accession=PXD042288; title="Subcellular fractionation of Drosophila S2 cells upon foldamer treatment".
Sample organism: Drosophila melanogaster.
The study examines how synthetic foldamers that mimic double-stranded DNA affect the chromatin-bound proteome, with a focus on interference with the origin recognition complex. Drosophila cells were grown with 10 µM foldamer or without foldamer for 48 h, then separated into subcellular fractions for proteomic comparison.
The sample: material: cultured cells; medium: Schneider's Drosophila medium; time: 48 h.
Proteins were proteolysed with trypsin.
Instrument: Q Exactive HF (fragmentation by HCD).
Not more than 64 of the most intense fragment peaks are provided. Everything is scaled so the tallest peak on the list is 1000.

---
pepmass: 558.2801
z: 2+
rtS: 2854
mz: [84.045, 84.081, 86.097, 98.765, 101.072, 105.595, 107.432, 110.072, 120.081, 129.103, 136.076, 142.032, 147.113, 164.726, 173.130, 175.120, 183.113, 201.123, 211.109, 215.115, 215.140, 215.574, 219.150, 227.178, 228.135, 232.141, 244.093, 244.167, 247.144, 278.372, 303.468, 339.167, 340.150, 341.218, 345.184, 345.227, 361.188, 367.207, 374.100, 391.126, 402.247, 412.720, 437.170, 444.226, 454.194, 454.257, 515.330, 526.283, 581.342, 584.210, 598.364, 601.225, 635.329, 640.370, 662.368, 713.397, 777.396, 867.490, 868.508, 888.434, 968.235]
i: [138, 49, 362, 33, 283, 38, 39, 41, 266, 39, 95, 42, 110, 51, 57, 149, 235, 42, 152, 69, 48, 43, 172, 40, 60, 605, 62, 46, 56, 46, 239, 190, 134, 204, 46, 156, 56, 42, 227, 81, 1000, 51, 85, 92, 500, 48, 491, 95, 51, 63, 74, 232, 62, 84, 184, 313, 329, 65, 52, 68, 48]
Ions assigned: 175.120 -> y1 +R | 232.141 -> y2 +G | 345.227 -> y3 +I | 402.247 -> y4 +G | 515.330 -> y5 +L | 662.368 -> y6 +M(ox) | 777.396 -> y7 +D | 211.109 -> b2 +(pyro)-QV | 339.167 -> b3 +Q | 454.194 -> b4 +D | 601.225 -> b5 +M(ox) | 215.115 -> y2-NH3 | 598.364 -> y6-CH4SO | 713.397 -> y7-CH4SO | 888.434 -> y8-NH3 | 444.226 -> y8-H2O++ | 437.170 -> b4-NH3 | 584.210 -> b5-NH3 | 84.045 -> a1 | 183.113 -> a2 | 526.283 -> parent-CH4SO++ | 228.135 -> int. VQ | 244.093 -> int. QD | 391.126 -> int. QDM(ox) | 86.097 -> imm(L/I) | 101.072 -> imm(Q)
Candidate peptides:
1. (pyro)-QVQDM(ox)LGIGR [almost certain, 99%]
Modifications: cyclisation to pyroglutamate on the N-terminus and oxidation on M5 | Calculated monoisotopic mass: 1114.5441 Da | Cleavages seen: 8 of 9 | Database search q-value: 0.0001 | Source protein: Protein transport protein SEC23 (Sec23, A0A0B4K5Z8) | Species: Drosophila melanogaster | Neutral mass: 1114.546 Da
Looks chimeric with: FVNLGIEPPK, charge 2, m/z 557.32; its peaks: 147.113 -> y1 | 244.167 -> y2 | 247.144 -> b2 | 341.218 -> y3 | 361.188 -> b3 | 640.370 -> y6 | 867.490 -> y8